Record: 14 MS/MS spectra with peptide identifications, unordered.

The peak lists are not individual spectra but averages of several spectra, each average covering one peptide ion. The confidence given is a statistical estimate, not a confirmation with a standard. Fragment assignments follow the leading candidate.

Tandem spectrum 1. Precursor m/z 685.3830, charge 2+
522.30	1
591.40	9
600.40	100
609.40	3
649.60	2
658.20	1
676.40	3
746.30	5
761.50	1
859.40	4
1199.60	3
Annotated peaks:
522.30	y4
609.40	y5
746.30	y6
859.40	y7
1199.60	y11
600.40	y11²⁺
761.50	b8
591.40	y5-H2O or y11-H2O²⁺
676.40	precursor-H2O²⁺
Peptide matches:
1. AVPGSVLHSSLFR 0.99

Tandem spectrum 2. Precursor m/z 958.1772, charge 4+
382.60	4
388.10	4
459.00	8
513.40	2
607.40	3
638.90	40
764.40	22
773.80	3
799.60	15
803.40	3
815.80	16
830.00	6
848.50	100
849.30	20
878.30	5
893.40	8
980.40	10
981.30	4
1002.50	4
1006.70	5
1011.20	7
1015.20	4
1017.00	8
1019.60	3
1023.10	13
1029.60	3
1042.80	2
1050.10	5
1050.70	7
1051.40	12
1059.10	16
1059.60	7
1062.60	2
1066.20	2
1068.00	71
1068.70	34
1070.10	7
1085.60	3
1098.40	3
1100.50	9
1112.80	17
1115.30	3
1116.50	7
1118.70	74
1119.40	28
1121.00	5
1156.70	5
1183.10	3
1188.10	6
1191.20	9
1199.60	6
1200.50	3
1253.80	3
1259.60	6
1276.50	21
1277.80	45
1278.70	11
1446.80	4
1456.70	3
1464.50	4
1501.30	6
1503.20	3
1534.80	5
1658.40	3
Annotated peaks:
764.40	y6
893.40	y7
980.40	y8
1051.40	y9
1276.50	y11
638.90	y11²⁺
848.50	y15²⁺
1006.70	y18²⁺
1119.40	y20²⁺
1118.70	y32³⁺
1191.20	y34³⁺
1464.50	b15
1068.00	b21²⁺
1116.50	b22²⁺
1277.80	b25²⁺
1259.60	y11-NH3
388.10	b3-H2O
1059.10	b21-H2O²⁺
1112.80	y32-H2O³⁺ or y32-NH3³⁺
981.30	y8+i
Peptide matches:
1. EEFAPSSSTPSADSAKPETTNPPPQPQASEPM[+15.9949]EEDK 0.90

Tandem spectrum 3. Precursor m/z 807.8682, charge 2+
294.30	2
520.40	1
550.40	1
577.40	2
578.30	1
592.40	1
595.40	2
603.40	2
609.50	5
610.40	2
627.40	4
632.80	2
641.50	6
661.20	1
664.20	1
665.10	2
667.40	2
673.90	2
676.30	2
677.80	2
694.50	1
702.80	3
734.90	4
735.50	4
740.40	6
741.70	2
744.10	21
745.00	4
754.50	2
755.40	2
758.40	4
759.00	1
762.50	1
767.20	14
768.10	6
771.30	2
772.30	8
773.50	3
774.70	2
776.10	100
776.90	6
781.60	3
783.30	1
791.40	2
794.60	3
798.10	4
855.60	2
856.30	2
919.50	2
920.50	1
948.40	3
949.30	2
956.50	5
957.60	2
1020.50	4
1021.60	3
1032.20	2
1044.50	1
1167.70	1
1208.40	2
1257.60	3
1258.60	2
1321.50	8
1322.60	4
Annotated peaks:
919.50	y7
1020.50	y8
641.50	y10²⁺
948.40	b8
1208.40	b10
1321.50	b11
920.50	y7+i
949.30	b8+i
1021.60	y8+i
1322.60	b11+i
Peptide matches:
1. FGENFTDHM[+15.9949]LIM[+15.9949]K 0.90

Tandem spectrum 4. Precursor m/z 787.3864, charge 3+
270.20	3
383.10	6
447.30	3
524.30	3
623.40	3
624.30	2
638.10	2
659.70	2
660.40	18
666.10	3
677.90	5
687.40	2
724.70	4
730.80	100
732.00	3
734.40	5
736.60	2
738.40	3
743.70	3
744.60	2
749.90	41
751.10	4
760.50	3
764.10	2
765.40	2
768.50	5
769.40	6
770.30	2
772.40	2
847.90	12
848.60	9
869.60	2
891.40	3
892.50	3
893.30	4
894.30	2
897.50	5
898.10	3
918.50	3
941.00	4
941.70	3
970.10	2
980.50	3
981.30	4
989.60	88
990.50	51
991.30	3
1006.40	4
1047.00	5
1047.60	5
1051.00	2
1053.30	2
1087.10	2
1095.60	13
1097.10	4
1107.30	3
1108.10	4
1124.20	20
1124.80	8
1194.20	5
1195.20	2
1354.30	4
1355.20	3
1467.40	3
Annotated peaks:
524.30	y4
623.40	y5
891.40	y7
1467.40	y12
734.40	y12²⁺
847.90	y15²⁺
897.50	y16²⁺
941.00	y17²⁺
989.60	y18²⁺
660.40	y18³⁺
1047.00	y19²⁺
1095.60	y20²⁺
730.80	y20³⁺
1124.20	y21²⁺
749.90	y21³⁺
383.10	b4
666.10	b7
893.30	b10
1107.30	b21²⁺
894.30	b10+i
Peptide matches:
1. IGPDPSVGAVLC[+57.0215]GMDMHVTYLK 0.99

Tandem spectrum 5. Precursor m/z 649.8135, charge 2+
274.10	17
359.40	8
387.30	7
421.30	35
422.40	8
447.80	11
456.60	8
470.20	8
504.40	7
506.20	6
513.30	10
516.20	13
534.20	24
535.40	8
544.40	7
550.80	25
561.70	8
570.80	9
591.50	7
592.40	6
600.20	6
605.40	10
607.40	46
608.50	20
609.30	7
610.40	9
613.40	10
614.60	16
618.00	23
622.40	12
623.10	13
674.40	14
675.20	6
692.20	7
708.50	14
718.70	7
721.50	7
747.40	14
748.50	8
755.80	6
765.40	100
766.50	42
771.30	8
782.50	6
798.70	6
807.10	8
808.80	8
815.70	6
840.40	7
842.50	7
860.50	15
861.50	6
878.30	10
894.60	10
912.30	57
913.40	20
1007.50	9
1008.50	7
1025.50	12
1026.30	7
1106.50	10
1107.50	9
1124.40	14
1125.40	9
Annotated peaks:
421.30	y3
607.40	y4
708.50	y5
765.40	y6
912.30	y7
513.30	y8²⁺
570.80	y9²⁺
614.60	y10²⁺
387.30	b4
534.20	b5
692.20	b7
878.30	b8
1124.40	b10
747.40	y6-H2O
516.20	b5-H2O
674.40	b7-H2O
1106.50	b10-H2O
506.20	a5
274.10	b3 or y2
1007.50	b9-H2O or y8-H2O
1025.50	y8 or b9
422.40	y3+i
608.50	y4+i
766.50	y6+i
913.40	y7+i
1107.50	b10-H2O+i
1125.40	b10+i
Peptide matches:
1. ASDLM[+15.9949]GTWFVR 0.99

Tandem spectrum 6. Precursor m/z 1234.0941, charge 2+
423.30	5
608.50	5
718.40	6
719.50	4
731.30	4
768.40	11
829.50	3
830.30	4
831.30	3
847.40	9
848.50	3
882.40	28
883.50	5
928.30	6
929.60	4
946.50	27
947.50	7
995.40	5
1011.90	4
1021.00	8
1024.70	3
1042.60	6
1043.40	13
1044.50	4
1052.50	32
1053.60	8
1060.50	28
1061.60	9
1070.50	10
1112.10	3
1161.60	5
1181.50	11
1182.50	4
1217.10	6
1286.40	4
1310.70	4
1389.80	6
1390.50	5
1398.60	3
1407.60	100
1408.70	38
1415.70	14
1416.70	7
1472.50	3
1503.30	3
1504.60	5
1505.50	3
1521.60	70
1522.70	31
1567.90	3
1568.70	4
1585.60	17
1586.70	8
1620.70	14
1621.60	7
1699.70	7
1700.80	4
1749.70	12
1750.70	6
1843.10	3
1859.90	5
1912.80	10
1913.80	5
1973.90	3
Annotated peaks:
423.30	y3
768.40	y7
882.40	y8
995.40	y9
1052.50	y10
1181.50	y11
1310.70	y12
1407.60	y13
1521.60	y14
1620.70	y15
1749.70	y16
1912.80	y17
1021.00	y18²⁺
1070.50	y19²⁺
718.40	b6
847.40	b7
946.50	b8
1060.50	b9
1415.70	b12
1472.50	b13
1585.60	b14
1699.70	b15
1859.90	b16
1973.90	b18
1390.50	y13-NH3
1504.60	y14-NH3
1011.90	y18-H2O²⁺
829.50	b7-H2O
830.30	b7-NH3
928.30	b8-H2O
1042.60	b9-H2O
1043.40	b9-NH3
1398.60	b12-NH3
1568.70	b14-NH3
848.50	b7+i
883.50	y8+i
947.50	b8+i
1044.50	b9-NH3+i
1053.60	y10+i
1061.60	b9+i
1182.50	y11+i
1408.70	y13+i
1416.70	b12+i
1505.50	y14-NH3+i
1522.70	y14+i
1586.70	b14+i
1621.60	y15+i
1700.80	b15+i
1750.70	y16+i
1913.80	y17+i
Peptide matches:
1. DLVVQYEVNPEEGLNC[+57.0215]GGAYLK 0.99

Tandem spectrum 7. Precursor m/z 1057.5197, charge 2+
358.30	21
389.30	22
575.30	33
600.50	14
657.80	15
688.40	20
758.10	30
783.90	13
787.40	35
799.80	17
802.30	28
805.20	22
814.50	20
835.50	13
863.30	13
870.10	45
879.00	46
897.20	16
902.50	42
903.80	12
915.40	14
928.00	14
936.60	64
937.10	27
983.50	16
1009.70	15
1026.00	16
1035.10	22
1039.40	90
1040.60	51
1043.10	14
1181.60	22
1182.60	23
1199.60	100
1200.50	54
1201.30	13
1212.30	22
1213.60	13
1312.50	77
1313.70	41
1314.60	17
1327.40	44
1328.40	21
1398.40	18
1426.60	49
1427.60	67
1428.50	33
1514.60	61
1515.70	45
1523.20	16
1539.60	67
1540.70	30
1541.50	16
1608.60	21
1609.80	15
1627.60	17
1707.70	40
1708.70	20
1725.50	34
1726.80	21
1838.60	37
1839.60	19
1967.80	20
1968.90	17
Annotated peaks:
389.30	y3
575.30	y5
688.40	y6
787.40	y7
902.50	y8
1039.40	y9
1199.60	y10
600.50	y10²⁺
1312.50	y11
1427.60	y12
1514.60	y13
758.10	y13²⁺
1627.60	y14
814.50	y14²⁺
879.00	y15²⁺
936.60	y16²⁺
358.30	b3
802.30	b7
915.40	b8
1212.30	b10
1327.40	b11
1426.60	b12
1539.60	b13
1725.50	b15
863.30	b15²⁺
1838.60	b16
1967.80	b17
897.20	b8-H2O
1608.60	b14-H2O
1707.70	b15-H2O
1040.60	y9+i
1200.50	y10+i
1313.70	y11+i
1328.40	b11+i
1428.50	y12+i
1515.70	y13+i
1540.70	b13+i
1708.70	b15-H2O+i
1839.60	b16+i
1968.90	b17+i
Peptide matches:
1. IEDELSDIC[+57.0215]HDVLSVLEK 0.99

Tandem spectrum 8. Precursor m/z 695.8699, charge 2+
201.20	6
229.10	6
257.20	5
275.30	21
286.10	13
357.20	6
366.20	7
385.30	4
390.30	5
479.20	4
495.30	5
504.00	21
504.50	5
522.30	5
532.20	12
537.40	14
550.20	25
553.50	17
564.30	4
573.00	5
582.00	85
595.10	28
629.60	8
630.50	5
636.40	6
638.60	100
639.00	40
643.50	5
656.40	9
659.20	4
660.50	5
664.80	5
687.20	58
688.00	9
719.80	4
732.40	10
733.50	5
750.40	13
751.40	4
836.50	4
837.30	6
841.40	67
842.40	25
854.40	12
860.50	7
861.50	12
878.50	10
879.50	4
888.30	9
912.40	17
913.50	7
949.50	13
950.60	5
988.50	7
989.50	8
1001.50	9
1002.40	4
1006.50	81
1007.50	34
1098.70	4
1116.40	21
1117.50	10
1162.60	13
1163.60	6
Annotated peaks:
275.30	y2
390.30	y3
537.40	y4
636.40	y5
750.40	y6
878.50	y7
949.50	y8
1006.50	y9
504.00	y9²⁺
553.50	y10²⁺
1162.60	y11
582.00	y11²⁺
638.60	y12²⁺
229.10	b2
286.10	b3
385.30	b4
854.40	b9
1001.50	b10
1116.40	b11
257.20	y2-H2O
732.40	y6-H2O
860.50	y7-H2O
861.50	y7-NH3
988.50	y9-H2O
989.50	y9-NH3
495.30	b6-H2O
836.50	b9-H2O
837.30	b9-NH3
201.20	a2
357.20	a4
687.20	precursor-H2O²⁺
733.50	y6-H2O+i
751.40	y6+i
879.50	y7+i
950.60	y8+i
1002.40	b10+i
1007.50	y9+i
1117.50	b11+i
1163.60	y11+i
Peptide matches:
1. DIGVGAQNVFDKK 0.99

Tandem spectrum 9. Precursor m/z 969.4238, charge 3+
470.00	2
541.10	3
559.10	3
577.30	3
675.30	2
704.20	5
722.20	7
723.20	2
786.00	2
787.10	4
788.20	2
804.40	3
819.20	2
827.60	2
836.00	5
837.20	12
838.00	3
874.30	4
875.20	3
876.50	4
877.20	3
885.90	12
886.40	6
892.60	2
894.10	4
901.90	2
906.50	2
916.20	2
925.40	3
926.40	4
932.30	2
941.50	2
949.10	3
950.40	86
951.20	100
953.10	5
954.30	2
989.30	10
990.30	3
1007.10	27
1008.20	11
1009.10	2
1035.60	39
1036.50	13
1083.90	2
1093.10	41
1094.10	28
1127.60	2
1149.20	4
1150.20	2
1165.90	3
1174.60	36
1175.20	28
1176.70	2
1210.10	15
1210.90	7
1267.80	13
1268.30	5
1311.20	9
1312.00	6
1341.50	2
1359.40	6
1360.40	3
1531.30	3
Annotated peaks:
901.90	y16²⁺
950.40	y17²⁺
1007.10	y18²⁺
1035.60	y19²⁺
1093.10	y20²⁺
1174.60	y21²⁺
1210.10	y22²⁺
1267.80	y23²⁺
1311.20	y24²⁺
559.10	b6
722.20	b7
837.20	b8
894.10	b9
541.10	b6-H2O
819.20	b8-H2O
989.30	b10-H2O
723.20	b7+i
990.30	b10-H2O+i
Peptide matches:
1. DGLSDAYDGLPMGNAAELC[+57.0215]AEEHSIDR 0.90

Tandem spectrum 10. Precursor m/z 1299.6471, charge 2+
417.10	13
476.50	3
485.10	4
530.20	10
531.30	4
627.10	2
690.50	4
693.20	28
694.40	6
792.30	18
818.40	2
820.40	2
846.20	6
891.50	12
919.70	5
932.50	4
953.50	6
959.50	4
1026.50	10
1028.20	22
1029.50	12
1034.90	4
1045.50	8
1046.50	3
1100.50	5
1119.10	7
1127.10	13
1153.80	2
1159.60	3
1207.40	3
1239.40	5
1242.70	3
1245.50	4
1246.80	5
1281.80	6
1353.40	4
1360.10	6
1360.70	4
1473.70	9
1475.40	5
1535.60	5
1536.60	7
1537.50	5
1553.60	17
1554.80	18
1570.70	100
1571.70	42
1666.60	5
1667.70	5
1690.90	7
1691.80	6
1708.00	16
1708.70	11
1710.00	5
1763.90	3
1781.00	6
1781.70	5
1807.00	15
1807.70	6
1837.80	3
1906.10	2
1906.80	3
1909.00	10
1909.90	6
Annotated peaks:
690.50	y6
818.40	y8
932.50	y9
1045.50	y10
1245.50	y12
1473.70	y14
1570.70	y15
1708.00	y16
1807.00	y17
1906.10	y18
953.50	y18²⁺
1127.10	y21²⁺
417.10	b4
530.20	b5
693.20	b6
792.30	b7
891.50	b8
1028.20	b9
1239.40	b11
1353.40	b12
1553.60	b14
1666.60	b15
1781.00	b16
1837.80	b17
1909.00	b18
1690.90	y16-NH3
1535.60	b14-H2O
1536.60	b14-NH3
1763.90	b16-NH3
1026.50	y19-H2O²⁺ or y19-NH3²⁺
531.30	b5+i
1046.50	y10+i
1537.50	b14-NH3+i
1571.70	y15+i
1667.70	b15+i
1691.80	y16-NH3+i
1909.90	b18+i
Peptide matches:
1. C[+39.9949]SDALYVVHPNNSILNGALTESLK 0.99

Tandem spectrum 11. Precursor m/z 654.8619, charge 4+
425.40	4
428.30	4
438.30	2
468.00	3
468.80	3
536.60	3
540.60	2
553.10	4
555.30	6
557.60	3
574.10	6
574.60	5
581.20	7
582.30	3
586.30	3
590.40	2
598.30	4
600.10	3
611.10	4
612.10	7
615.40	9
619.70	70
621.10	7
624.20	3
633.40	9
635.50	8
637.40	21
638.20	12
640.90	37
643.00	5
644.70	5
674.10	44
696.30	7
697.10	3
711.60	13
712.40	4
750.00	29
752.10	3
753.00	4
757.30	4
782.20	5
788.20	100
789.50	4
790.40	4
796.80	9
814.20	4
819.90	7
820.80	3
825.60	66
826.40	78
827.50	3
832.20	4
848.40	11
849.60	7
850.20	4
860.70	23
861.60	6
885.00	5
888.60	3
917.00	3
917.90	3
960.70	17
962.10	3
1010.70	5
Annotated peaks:
428.30	y4
848.40	y8
796.80	y15²⁺
860.70	y17²⁺
960.70	y19²⁺
640.90	y19³⁺
674.10	y20³⁺
711.60	y21³⁺
825.60	y24³⁺
598.30	b6
826.40	b17-H2O²⁺
849.60	y8+i
Peptide matches:
1. AAIDNLVSIGASLAHVHVPGHEPIAK 0.99

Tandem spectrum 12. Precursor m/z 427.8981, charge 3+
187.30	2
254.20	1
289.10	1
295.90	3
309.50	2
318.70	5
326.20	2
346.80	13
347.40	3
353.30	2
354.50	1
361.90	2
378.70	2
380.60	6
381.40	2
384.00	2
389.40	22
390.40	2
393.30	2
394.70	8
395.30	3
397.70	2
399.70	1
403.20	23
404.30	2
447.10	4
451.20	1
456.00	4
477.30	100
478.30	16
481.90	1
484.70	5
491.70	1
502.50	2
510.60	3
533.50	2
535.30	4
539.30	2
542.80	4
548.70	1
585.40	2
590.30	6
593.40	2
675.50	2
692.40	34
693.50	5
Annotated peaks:
477.30	y4
590.30	y5
295.90	y5²⁺
353.30	y6²⁺
692.40	b6
346.80	b6²⁺
403.20	b7²⁺
394.70	b7-NH3²⁺ or b7-H2O²⁺
478.30	y4+i
693.50	b6+i
Peptide matches:
1. IHVINDISNEK 0.90

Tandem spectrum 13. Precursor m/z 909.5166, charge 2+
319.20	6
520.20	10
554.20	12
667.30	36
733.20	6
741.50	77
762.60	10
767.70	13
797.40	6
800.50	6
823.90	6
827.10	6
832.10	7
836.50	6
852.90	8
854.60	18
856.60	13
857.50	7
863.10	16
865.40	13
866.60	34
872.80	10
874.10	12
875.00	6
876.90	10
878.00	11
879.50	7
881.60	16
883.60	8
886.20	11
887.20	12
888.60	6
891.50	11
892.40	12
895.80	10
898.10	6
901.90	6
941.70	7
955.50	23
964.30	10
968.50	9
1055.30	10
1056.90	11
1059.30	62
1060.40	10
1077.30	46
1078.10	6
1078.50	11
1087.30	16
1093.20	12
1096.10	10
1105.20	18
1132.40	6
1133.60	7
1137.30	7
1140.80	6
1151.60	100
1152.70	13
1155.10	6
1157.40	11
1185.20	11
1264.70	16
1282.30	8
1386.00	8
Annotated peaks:
319.20	y3
741.50	y7
854.60	y8
955.50	y9
1151.60	y11
1264.70	y12
797.40	y15²⁺
554.20	b5
667.30	b6
964.30	b9
836.50	y8-H2O
1133.60	y11-H2O
1152.70	y11+i
Peptide matches:
1. E[-18.0106]LEAELPVTIPVIIDGK 0.99

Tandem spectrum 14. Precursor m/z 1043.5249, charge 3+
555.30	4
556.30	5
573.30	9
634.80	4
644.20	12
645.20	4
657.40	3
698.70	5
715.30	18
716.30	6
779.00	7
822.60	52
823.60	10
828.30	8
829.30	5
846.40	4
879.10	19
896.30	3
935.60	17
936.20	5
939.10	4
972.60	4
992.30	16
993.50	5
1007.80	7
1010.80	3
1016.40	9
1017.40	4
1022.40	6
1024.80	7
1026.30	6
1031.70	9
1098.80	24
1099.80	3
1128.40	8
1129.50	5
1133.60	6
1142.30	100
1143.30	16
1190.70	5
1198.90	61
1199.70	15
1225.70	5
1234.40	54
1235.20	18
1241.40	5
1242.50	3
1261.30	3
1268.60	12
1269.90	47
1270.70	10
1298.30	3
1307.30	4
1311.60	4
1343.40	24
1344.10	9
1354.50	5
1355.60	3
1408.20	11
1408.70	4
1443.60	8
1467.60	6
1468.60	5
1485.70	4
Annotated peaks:
657.40	y6
972.60	y9
1268.60	y12
779.00	y14²⁺
822.60	y15²⁺
879.10	y16²⁺
935.60	y17²⁺
992.30	y18²⁺
1098.80	y20²⁺
1142.30	y21²⁺
1198.90	y22²⁺
1234.40	y23²⁺
1269.90	y24²⁺
1343.40	y25²⁺
1408.20	y26²⁺
846.40	b8
1485.70	b14
573.30	b5-H2O
644.20	b6-H2O
715.30	b7-H2O
828.30	b8-H2O
1128.40	b11-H2O
1443.60	y27²⁺ or b27²⁺
Peptide matches:
1. ENAEM[+15.9949]AAISNVLLLSC[+57.0215]KPQAAEDVLNSPK 0.99

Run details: Taxonomy: Schizosaccharomyces pombe. These are CID spectra. MS2 resolution: low (0.5 m/z tolerance).